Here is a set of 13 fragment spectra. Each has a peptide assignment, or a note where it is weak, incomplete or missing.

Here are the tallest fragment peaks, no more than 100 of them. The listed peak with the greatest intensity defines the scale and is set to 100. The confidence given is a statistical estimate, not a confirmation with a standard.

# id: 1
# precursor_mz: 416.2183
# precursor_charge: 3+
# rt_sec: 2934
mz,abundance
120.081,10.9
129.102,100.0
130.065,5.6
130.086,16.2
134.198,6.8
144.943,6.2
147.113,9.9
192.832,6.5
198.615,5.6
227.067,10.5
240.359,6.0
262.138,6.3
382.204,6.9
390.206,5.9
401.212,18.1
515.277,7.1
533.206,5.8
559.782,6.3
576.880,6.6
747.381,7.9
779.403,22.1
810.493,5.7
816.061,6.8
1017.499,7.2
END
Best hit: KTHTDEKPYK [80%]
Ions assigned: y1-H2O 129.102; y1-NH3 130.086; y1 147.113; y6 2+ 390.206; y9 2+ 559.782; y6 779.403; y8 1017.499

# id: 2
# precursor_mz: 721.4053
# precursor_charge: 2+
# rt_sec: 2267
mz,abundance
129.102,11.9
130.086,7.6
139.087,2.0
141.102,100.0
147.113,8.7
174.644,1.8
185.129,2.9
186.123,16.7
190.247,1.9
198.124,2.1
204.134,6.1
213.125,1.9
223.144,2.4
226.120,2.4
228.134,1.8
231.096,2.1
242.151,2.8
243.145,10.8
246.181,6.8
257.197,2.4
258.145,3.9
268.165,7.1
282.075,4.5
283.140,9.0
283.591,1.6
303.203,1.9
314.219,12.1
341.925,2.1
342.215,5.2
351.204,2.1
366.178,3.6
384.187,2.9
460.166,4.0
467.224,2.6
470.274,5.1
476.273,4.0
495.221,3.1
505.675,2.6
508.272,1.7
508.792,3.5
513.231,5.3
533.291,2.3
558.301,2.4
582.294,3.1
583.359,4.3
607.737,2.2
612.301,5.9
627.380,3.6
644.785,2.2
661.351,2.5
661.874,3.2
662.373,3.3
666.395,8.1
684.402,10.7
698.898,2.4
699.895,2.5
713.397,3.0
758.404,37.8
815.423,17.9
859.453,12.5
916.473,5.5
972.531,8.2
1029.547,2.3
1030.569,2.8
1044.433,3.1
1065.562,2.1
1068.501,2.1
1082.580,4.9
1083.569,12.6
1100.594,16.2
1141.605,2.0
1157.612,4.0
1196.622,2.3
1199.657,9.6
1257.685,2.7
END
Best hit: K(+114.04)VQLTPGQTEVK [99%]
Modifications: a diglycine remnant of ubiquitin on K1; Share of listed intensity explained: 43%; Residues whose order the peaks leave open: G7-Q8, T9-E10
Ions assigned: y1-H2O 129.102; y1-NH3 130.086; y1 147.113; y2 246.181; int(PGQ) 283.140; a2 314.219; b2 342.215; int(TPGQ) 384.187; b3 470.274; y4 476.273; int(PGQTE) 513.231; b4 583.359; int(PGQTEV) 612.301; y6 661.351; b5-H2O 666.395; b5 684.402; y7 758.404; y8 859.453; y9 972.531; y10-H2O 1082.580; y10-NH3 1083.569; y10 1100.594; b10 1196.622; y11 1199.657

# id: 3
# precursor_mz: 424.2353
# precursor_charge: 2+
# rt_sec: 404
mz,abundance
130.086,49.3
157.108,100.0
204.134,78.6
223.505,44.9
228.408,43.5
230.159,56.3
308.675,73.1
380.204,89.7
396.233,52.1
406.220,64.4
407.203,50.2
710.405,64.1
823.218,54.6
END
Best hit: RKETEGK [35%]
Ions assigned: y1-NH3 130.086; y2 204.134; b3-H2O 396.233

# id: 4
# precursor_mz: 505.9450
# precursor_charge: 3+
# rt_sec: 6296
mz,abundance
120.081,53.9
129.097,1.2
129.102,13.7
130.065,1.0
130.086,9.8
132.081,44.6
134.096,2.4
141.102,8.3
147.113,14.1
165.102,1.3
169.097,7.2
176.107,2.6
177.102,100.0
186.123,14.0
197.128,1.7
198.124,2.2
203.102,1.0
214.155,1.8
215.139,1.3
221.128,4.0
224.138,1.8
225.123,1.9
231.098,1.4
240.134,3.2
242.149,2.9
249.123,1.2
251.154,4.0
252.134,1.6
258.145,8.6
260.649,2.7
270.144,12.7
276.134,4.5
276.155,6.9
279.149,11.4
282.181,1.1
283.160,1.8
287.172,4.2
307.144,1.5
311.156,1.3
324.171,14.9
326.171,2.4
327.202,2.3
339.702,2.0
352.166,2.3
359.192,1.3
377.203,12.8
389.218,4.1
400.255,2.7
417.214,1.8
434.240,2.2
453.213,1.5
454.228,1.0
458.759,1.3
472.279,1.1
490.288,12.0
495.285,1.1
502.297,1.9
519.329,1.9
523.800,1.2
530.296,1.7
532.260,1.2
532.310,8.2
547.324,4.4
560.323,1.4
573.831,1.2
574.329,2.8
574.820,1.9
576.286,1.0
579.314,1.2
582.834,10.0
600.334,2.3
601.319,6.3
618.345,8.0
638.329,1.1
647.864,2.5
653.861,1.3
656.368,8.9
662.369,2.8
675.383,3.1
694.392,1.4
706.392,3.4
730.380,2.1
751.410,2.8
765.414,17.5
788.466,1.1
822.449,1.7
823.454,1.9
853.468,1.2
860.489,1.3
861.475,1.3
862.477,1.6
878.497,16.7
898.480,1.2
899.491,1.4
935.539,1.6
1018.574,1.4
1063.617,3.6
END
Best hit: FFTK(+114.04)LFQLTEK [99%]
Modifications: a diglycine remnant of ubiquitin on K4; Share of listed intensity explained: 35%; Residues whose order the peaks leave open: F1-K4
Ions assigned: imm F 120.081; y1-H2O 129.102; y1-NH3 130.086; y1 147.113; y2-H2O 258.145; y2 276.155; b4-NH3 2+ 311.156; y3-H2O 359.192; y3 377.203; int(LFQ) 389.218; y4-H2O 472.279; y4 490.288; y5-H2O 600.334; y5-NH3 601.319; y5 618.345; b4 638.329; b5 751.410; y6 765.414; y7-H2O 860.489; y7-NH3 861.475; y7 878.497; b6 898.480; b6 isotope 899.491

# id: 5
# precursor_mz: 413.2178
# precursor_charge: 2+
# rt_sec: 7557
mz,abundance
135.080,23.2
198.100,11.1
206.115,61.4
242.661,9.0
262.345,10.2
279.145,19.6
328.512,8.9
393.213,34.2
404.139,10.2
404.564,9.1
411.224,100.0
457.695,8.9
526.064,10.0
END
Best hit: unassigned

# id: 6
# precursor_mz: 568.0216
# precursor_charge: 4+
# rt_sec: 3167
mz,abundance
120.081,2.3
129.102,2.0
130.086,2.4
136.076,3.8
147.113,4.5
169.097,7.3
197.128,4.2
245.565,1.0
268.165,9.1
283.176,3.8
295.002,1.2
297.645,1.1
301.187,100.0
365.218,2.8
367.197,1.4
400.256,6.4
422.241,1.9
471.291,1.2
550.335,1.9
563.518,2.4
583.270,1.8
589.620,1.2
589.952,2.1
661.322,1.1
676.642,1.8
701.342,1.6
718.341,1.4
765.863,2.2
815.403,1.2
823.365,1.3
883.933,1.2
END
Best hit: QIC(+57.02)THVETRVNNSFTDGYK [90%]
Modifications: carbamidomethylation on C3; Share of listed intensity explained: 19%; Residues whose order the peaks leave open: Q1-I2, C3-T4, T8-F14, T15-D16, G17-Y18
Ions assigned: imm F 120.081; y1-H2O 129.102; y1-NH3 130.086; imm Y 136.076; y1 147.113; y3 367.197; precursor-H2O 4+ 563.518; y5 583.270; y15 3+ 589.620; y15 3+ isotope 589.952; b11-NH3 2+ 661.322; y17 3+ 676.642; y12 2+ 701.342; b12-NH3 2+ 718.341; y13 2+ 765.863; y14 2+ 815.403; y15 2+ 883.933

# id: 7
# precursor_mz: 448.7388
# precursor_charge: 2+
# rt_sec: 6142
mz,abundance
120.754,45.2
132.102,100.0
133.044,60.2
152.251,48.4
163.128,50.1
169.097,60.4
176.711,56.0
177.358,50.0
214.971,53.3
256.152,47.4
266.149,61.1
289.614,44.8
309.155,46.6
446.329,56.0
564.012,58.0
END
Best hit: GPGPARADR [35%]
Ions assigned: b4 309.155

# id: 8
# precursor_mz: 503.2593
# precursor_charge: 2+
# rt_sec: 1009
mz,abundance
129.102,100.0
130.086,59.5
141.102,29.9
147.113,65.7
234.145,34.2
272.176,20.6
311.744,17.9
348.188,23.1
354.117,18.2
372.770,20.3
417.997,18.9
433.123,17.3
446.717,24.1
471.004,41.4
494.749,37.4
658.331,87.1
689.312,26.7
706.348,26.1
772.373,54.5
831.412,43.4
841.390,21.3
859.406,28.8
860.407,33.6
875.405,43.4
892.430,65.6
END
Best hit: IWRSDNSK [85%]
Modifications: none; Share of listed intensity explained: 77%; Residues whose order the peaks leave open: R3-D5
Ions assigned: y1-H2O 129.102; y1-NH3 130.086; y1 147.113; y2 234.145; a2 272.176; y3 348.188; y7 2+ 446.717; precursor-NH3 2+ 494.749; b5 658.331; y6 706.348; b6 772.373; a7 831.412; b7-H2O 841.390; b7 859.406; y7-NH3 875.405; y7 892.430

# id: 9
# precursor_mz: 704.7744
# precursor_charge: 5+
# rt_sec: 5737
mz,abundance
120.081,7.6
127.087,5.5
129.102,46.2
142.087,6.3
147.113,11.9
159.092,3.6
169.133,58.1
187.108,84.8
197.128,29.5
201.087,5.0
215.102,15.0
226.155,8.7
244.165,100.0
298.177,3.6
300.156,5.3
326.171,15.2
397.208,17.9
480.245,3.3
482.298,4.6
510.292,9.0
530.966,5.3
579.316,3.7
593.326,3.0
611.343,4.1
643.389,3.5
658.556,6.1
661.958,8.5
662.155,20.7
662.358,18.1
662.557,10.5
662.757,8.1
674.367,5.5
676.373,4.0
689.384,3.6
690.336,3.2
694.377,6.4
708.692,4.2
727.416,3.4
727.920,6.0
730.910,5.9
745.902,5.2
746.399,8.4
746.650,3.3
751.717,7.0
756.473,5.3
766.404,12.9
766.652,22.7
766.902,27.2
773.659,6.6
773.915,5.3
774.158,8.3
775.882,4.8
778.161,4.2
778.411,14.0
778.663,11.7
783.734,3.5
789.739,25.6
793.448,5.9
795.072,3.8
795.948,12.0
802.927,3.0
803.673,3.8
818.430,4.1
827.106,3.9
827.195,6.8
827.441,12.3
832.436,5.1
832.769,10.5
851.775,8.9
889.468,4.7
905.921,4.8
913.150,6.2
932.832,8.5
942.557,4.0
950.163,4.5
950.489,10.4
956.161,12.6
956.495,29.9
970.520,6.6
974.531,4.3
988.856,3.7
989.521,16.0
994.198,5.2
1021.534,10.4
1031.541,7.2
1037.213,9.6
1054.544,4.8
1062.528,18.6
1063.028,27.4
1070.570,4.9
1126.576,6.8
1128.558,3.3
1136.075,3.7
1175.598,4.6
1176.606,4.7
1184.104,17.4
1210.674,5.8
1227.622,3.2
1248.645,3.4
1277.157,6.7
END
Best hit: DVPVEALTTVKPYC(+57.02)NEIHAQAQLWLKRDPK [99%]
Modifications: carbamidomethylation on C14; Share of listed intensity explained: 47%; Residues whose order the peaks leave open: D1-V2, P3-V4, T8-V10, P12-I17, A19-L23, K26-D28
Ions assigned: y1-H2O 129.102; y1 147.113; imm W 159.092; a2 187.108; b2 215.102; y2-H2O 226.155; y2 244.165; int(VEA) 300.156; int(PVE) 326.171; int(PVEA) 397.208; int(PVEAL) 510.292; y13 3+ 530.966; int(PVEALT) 611.343; y5 643.389; y28 5+ 661.958; y28 5+ isotope 662.155; y28 5+ 2nd isotope 662.358; y28 5+ 3rd isotope 662.557; y12 2+ 727.416; y6 756.473; y19 3+ 789.739; y13 2+ 795.948; y20 3+ 832.436; y20 3+ isotope 832.769; y23 3+ 932.832; y7 942.557; y24 3+ 970.520; y25 3+ 994.198; y26 3+ 1037.213; y18-H2O 2+ 1126.576; y19-NH3 2+ 1175.598; y19 2+ 1184.104

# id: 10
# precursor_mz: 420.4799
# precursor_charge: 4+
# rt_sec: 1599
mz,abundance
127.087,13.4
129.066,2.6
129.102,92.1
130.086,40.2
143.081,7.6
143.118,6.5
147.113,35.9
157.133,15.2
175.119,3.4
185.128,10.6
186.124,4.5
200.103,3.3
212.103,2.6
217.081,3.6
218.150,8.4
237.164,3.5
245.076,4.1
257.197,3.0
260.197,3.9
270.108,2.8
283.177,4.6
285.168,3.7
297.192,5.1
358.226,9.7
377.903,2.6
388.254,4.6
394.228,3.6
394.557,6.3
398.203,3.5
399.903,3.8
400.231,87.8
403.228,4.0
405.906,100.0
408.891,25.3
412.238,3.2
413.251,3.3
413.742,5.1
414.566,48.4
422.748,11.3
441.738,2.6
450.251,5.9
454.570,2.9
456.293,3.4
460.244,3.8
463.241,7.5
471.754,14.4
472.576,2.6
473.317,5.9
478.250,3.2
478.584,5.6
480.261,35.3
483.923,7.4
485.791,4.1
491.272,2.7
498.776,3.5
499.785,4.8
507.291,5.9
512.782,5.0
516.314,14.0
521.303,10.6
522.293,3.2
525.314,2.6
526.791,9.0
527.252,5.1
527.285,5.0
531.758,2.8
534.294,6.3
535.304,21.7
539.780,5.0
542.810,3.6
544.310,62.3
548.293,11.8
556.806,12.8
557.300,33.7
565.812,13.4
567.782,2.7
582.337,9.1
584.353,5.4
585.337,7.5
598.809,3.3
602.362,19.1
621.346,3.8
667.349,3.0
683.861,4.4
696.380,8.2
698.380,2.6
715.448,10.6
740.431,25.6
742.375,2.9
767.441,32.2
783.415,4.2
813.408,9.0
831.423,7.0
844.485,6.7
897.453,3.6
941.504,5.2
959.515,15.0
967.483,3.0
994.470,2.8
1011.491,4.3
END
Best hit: IAAGIK(+114.04)NNSNGHQLK [90%]
Modifications: a diglycine remnant of ubiquitin on K6; Share of listed intensity explained: 21%; Residues whose order the peaks leave open: I1-A2, A3-G4, I5-K6
Ions assigned: y1-H2O 129.102; y1-NH3 130.086; y1 147.113; a2 157.133; b2 185.128; y2 260.197; y3 388.254; y4 525.314; y5 582.337; y11 2+ 683.861; y6 696.380; y7 783.415; y8 897.453; y9-NH3 994.470; y9 1011.491

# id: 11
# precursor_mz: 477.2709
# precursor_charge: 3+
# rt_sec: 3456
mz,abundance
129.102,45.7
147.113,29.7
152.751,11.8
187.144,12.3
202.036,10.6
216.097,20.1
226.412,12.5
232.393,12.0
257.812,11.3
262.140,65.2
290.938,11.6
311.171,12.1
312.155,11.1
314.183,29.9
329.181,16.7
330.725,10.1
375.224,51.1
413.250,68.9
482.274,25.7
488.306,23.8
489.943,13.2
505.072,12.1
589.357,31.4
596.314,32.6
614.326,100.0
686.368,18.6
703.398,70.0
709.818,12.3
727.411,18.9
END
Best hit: K(+114.04)AVSNINTLLDK [99%]
Modifications: a diglycine remnant of ubiquitin on K1; Share of listed intensity explained: 82%; Residues whose order the peaks leave open: K1-A2, S4-N5
Ions assigned: y1-H2O 129.102; y1 147.113; int(NT) 216.097; y2 262.140; int(INT-H2O) 311.171; b2 314.183; int(INT) 329.181; y3 375.224; b3 413.250; b4-H2O 482.274; y4 488.306; y5 589.357; b5-H2O 596.314; b5 614.326; y6-NH3 686.368; y6 703.398; b6 727.411

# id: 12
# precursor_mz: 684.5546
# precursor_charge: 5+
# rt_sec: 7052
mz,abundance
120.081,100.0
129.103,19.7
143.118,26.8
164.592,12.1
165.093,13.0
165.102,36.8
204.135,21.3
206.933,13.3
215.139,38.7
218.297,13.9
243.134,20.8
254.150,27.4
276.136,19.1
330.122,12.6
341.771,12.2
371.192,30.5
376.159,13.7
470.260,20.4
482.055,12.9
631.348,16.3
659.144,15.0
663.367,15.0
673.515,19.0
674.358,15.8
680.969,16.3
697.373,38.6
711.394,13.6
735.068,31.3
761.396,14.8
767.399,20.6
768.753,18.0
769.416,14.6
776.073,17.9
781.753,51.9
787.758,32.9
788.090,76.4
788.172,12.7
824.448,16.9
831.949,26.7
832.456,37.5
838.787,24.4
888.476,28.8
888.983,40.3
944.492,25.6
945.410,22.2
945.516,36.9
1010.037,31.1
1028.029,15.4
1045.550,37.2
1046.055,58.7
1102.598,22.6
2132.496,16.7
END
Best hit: LEQVSSDEGIGTLAENLLEALREHPDVNK(+114.04)K [90%]
Modifications: a diglycine remnant of ubiquitin on K29; Share of listed intensity explained: 48%; Residues whose order the peaks leave open: L1-E2, S5-G9, L18-K30
Ions assigned: y1-H2O 129.103; a2 215.139; b2 243.134; b3 371.192; b4 470.260; y17 3+ 697.373; y18 3+ 735.068; y19 3+ 768.753; y20 3+ 787.758; y20 3+ isotope 788.090; y13 2+ 831.949; y13 2+ isotope 832.456; y14 2+ 888.476; y14 2+ isotope 888.983; b9 945.410; y15 2+ 945.516; y16 2+ 1010.037; y17 2+ 1045.550; y17 2+ isotope 1046.055

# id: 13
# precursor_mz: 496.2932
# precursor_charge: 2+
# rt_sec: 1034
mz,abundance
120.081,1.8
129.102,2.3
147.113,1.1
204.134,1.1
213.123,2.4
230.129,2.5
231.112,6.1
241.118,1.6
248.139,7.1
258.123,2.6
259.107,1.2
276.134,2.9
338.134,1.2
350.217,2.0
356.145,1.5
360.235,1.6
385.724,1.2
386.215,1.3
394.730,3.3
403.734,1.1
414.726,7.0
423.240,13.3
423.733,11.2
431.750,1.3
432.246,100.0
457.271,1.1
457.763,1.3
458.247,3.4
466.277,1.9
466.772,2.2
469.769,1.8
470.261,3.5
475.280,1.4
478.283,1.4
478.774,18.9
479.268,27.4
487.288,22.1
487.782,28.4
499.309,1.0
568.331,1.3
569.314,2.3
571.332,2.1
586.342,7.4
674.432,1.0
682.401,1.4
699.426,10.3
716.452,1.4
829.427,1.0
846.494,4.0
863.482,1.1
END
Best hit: QFLSRRGK [65%]
Ions assigned: imm F 120.081; y1-H2O 129.102; y1 147.113; y2 204.134; a2 248.139; b2-H2O 258.123; b2-NH3 259.107; b2 276.134; y6-NH3 2+ 350.217; y3 360.235; b6-H2O 2+ 385.724; b6-NH3 2+ 386.215; b6 2+ 394.730; b7-NH3 2+ 414.726; b7 2+ 423.240; precursor-H2O 2+ 487.288; precursor-NH3 2+ 487.782; y4-NH3 499.309; y5-NH3 586.342; y6-NH3 699.426; y6 716.452; y7-NH3 846.494

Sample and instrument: Digestion: trypsin. Fragmentation by HCD; spectra measured on Orbitrap Exploris 480.